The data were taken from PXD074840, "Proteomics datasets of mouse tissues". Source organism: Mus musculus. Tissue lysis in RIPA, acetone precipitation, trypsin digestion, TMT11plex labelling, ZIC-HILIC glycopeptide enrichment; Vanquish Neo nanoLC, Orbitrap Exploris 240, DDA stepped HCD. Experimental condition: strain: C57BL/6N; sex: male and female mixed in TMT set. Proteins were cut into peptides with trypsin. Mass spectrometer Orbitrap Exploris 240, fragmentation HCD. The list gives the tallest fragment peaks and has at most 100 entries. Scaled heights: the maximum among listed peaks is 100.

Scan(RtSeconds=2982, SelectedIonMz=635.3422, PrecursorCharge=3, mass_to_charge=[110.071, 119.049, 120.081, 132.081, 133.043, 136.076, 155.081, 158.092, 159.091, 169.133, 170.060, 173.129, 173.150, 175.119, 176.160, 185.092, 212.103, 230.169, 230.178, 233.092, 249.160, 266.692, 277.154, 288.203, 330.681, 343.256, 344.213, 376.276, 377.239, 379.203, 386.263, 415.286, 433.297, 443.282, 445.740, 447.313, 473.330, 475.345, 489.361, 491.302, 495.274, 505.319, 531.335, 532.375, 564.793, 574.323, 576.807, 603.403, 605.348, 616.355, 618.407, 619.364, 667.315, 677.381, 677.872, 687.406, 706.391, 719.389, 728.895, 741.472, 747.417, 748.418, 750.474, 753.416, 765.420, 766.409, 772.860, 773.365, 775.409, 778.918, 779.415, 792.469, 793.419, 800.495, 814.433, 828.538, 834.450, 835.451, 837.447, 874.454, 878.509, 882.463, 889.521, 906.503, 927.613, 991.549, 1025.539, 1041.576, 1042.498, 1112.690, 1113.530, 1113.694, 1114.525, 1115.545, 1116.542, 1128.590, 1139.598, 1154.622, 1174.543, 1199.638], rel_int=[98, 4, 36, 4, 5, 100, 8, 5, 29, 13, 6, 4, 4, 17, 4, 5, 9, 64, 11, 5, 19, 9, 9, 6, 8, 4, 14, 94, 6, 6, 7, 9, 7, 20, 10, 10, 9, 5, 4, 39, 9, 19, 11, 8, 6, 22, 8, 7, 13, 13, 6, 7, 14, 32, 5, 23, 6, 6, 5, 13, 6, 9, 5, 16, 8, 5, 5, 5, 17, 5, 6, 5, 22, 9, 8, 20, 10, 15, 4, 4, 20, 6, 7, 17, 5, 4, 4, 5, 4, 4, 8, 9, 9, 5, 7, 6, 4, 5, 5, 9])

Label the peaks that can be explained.
- 376.276: y1
- 491.302: y2
- 677.381: y3
- 748.418: y4
- 835.451: y5
- 874.454: y13²⁺
- 706.391: b6
- 793.419: b7
- 906.503: b8
- 330.681: y3-NH3²⁺
- 775.409: b7-H2O
- 765.420: a7
- 878.509: a8
- 136.076: immonium Y
- 159.091: immonium W
- 230.169: cleaved tag

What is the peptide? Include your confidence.
RLYATTSLYSAWDK[+229.1629]
Certainty: 0.99
Alternatives: none

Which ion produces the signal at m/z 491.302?
The peak at m/z 491.302 comes from y2, that is, the last 2 residues (DK), charge 1+.

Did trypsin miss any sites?
Cleavage was missed after R1, for a total of 1.